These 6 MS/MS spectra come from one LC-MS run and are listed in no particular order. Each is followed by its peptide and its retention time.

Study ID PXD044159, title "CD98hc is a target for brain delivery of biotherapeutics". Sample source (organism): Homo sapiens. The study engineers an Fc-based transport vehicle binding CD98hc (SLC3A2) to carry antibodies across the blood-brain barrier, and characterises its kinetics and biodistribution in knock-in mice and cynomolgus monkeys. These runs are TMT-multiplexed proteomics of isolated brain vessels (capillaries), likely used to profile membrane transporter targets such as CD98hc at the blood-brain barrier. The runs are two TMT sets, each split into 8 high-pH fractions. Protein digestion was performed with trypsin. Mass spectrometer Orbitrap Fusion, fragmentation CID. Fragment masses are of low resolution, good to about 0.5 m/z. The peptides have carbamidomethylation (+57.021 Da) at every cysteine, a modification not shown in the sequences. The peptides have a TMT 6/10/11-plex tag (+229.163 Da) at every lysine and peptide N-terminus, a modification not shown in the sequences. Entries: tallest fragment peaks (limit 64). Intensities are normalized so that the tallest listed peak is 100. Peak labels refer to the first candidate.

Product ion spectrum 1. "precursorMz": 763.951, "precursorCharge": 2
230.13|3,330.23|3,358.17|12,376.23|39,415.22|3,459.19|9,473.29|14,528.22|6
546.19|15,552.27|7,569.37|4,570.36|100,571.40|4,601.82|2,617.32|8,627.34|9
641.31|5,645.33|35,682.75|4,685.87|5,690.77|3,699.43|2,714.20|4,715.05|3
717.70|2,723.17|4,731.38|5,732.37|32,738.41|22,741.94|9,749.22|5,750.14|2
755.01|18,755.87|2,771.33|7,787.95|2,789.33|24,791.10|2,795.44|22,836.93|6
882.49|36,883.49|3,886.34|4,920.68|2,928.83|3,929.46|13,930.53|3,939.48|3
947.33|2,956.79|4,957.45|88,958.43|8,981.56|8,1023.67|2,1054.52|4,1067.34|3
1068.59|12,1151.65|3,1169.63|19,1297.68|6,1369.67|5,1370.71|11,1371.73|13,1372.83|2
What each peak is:
y1 +K: 376.23
y2 +P: 473.29
y3 +P: 570.36
y4 +A: 641.31
y5 +P: 738.41
y6 +G: 795.44
y7 +S: 882.49
y8 +V: 981.56
y9 +S: 1068.59
y10 +T: 1169.63
b1 +Q: 358.17
b2 +T: 459.19
b3 +S: 546.19
b4 +V: 645.33
b5 +S: 732.37
b6 +G: 789.33
b7 +P: 886.34
b8 +A: 957.45
b9 +P: 1054.52
y3-H2O: 552.27
b3-H2O: 528.22
b4-H2O: 627.34
b6-H2O: 771.33
b8-H2O: 939.48
a1: 330.23
a4: 617.32
a8: 929.46
prec-H2O 2+: 755.01
y3 iso1: 571.40
y7 iso1: 883.49
b8 iso1: 958.43
Peptide call: QTSVSGPAPPK
Confidence: almost certain
Other possibilities: nothing close
Elution time: 30.3 minutes

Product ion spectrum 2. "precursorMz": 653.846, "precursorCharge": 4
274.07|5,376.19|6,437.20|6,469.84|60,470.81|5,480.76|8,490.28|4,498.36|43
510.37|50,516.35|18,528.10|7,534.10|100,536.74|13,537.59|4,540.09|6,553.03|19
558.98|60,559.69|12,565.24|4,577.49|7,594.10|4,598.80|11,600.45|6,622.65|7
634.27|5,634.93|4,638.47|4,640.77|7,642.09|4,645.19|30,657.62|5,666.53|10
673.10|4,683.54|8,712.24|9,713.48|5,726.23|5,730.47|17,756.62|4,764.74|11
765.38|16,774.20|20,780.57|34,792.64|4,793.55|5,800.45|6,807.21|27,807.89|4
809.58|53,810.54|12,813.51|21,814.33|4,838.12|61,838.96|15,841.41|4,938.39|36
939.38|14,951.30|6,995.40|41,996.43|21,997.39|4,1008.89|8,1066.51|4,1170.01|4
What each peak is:
y2 +VR: 274.07
y3 +Y: 437.20
y4 +Q: 565.24
y5 +F: 712.24
y6 +E: 841.41
y7 +P: 938.39
y7 2+: 469.84
y8 +G: 995.40
y8 2+: 498.36
y9 +A: 1066.51
y9 2+: 534.10
y10 2+ +S: 577.49
b3 +RDV: 600.45
b7 2+: 536.74
b10 2+ +DGS: 666.53
b11 2+ +Q: 730.47
b12 2+ +S: 774.20
b13 2+ +A: 809.58
b14 2+ +G: 838.12
b16 2+ +PE: 951.30
b19 2+ +FQY: 1170.01
b12-NH3 2+ or b12-H2O 2+: 765.38
y7 iso1: 939.38
y8 iso1: 996.43
Peptide call: RDVVFLIDGSQSAGPEFQYVR
Confidence: almost certain
Other possibilities: nothing close
Elution time: 130.8 minutes

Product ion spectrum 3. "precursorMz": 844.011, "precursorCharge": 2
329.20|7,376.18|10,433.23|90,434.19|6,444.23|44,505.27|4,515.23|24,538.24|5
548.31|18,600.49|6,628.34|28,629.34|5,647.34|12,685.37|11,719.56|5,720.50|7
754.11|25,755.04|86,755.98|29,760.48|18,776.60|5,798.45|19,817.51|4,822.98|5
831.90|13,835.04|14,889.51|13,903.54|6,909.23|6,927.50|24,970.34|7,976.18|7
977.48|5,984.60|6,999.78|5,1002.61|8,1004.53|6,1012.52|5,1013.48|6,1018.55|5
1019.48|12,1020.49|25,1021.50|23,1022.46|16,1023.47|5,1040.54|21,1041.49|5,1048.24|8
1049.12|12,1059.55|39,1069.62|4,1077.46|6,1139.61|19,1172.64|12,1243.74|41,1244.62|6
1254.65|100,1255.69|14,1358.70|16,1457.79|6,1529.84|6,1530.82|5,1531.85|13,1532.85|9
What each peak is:
y1 +K: 376.18
y2 +G: 433.23
y3 +D: 548.31
y4 +V: 647.34
y5 +L: 760.48
y6 +E: 889.51
y7 +L: 1002.61
y8 +G: 1059.55
y9 +I: 1172.64
y10 +A: 1243.74
y11 +D: 1358.70
b1 +V: 329.20
b2 +D: 444.23
b3 +A: 515.23
b4 +I: 628.34
b5 +G: 685.37
b6 +L: 798.45
b7 +E: 927.50
b8 +L: 1040.54
b9 +V: 1139.61
b10 +D: 1254.65
y7-H2O: 984.60
a4: 600.49
a8: 1012.52
prec-H2O 2+: 835.04
y2 iso1: 434.19
y10 iso1: 1244.62
b10 iso1: 1255.69
Peptide call: VDAIGLELVDGK
Confidence: highly likely
Other possibilities: nothing close
Elution time: 150.6 minutes

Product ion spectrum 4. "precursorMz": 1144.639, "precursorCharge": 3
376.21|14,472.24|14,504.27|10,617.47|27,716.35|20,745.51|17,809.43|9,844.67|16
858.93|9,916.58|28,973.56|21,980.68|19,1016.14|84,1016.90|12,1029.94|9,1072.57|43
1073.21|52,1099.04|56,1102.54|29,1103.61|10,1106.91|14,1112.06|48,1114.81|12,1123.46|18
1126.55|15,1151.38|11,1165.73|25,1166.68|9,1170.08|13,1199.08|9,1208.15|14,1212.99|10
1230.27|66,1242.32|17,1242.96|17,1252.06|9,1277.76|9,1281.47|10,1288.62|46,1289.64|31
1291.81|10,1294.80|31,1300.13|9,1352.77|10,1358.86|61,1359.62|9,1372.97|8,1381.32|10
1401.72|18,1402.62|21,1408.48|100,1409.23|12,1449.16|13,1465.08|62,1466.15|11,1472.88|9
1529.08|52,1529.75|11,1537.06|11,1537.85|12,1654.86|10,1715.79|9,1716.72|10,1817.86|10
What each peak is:
y1 +K: 376.21
y2 +Q: 504.27
y3 +L: 617.47
y4 +V: 716.35
y6 +EQ: 973.56
y7 +E: 1102.54
y8 +W: 1288.62
y9 +L: 1401.72
y10 +A: 1472.88
y12 +DQ: 1715.79
y15 2+ +DQV: 1029.94
b9 2+: 745.51
b10 2+ +Q: 809.43
b12 2+ +VD: 916.58
b13 2+ +Q: 980.68
b14 2+ +A: 1016.14
b15 2+ +L: 1072.57
b16 2+ +W: 1165.73
b17 2+ +E: 1230.27
b18 2+ +E: 1294.80
b19 2+ +Q: 1358.86
b20 2+ +V: 1408.48
b21 2+ +L: 1465.08
b22 2+ +Q: 1529.08
b11 2+ or y12 2+: 858.93
y7 iso1: 1103.61
y8 iso1: 1289.64
y12 iso1: 1716.72
Peptide call: YKPVVLTDDQVDQALWEEQVLQK
Confidence: almost certain
Other possibilities: nothing close
Elution time: 160.2 minutes

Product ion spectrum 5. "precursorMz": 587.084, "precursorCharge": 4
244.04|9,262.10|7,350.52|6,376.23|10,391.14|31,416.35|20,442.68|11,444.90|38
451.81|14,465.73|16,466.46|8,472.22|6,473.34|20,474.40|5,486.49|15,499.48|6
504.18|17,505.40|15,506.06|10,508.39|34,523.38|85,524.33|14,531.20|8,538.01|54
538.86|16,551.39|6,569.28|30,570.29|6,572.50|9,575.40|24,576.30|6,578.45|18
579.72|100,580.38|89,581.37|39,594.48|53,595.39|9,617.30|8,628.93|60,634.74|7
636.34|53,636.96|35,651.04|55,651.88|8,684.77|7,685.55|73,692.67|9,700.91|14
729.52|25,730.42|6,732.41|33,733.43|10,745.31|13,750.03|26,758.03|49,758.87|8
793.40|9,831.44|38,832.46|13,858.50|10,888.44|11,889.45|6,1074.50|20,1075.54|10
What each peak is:
y1 +K: 376.23
y6 2+: 465.73
y7 2+ +D: 523.38
y8 2+ +I: 579.72
y9 2+ +L: 636.34
y10 2+ +E: 700.91
y11 2+ +G: 729.52
y12 2+ +G: 758.03
b2 +IE: 472.22
b4 +LF: 732.41
b5 +V: 831.44
b6 +G: 888.44
b8 +GE: 1074.50
b8 2+: 538.01
b9 2+ +L: 594.48
b10 2+ +I: 651.04
y4-NH3: 745.31
b4 iso1: 733.43
b5 iso1: 832.46
b6 iso1: 889.45
b8 iso1: 1075.54
Peptide call: IELFVGGELIDPADDRK
Confidence: almost certain
Other possibilities: nothing close
Elution time: 161.7 minutes

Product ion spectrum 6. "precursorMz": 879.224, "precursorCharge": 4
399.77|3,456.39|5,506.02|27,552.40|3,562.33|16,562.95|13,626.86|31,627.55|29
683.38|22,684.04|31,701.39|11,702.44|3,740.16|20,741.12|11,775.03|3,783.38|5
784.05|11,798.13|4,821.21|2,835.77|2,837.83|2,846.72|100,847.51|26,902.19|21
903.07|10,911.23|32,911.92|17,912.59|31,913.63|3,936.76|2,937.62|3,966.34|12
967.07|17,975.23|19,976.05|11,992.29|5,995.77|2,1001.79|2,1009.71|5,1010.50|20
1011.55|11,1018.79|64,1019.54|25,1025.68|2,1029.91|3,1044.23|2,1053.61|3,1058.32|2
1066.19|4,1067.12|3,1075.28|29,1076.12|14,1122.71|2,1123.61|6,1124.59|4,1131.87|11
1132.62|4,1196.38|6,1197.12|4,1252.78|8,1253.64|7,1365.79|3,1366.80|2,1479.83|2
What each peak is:
y14 2+: 846.72
y15 2+ +E: 911.23
y16 2+ +Q: 975.23
y17 2+ +S: 1018.79
y18 2+ +I: 1075.28
y19 2+ +L: 1131.87
y20 2+ +E: 1196.38
b5: 701.39
b8 +PLV: 1010.50
b8 2+: 506.02
b9 +I: 1123.61
b9 2+: 562.33
b10 2+ +E: 626.86
b11 +L: 1365.79
b15 2+: 911.92
y19-H2O 2+: 1122.71
b5-H2O or b11 2+: 683.38
y21 2+ or b10: 1252.78
b5 iso1: 702.44
b8 iso1: 1011.55
b9 iso1: 1124.59
b11 iso1: 1366.80
Peptide call: GPTSEPLVIELISQEPNPGVHYEYHLPLR
Confidence: almost certain
Other possibilities: nothing close
Elution time: 170.5 minutes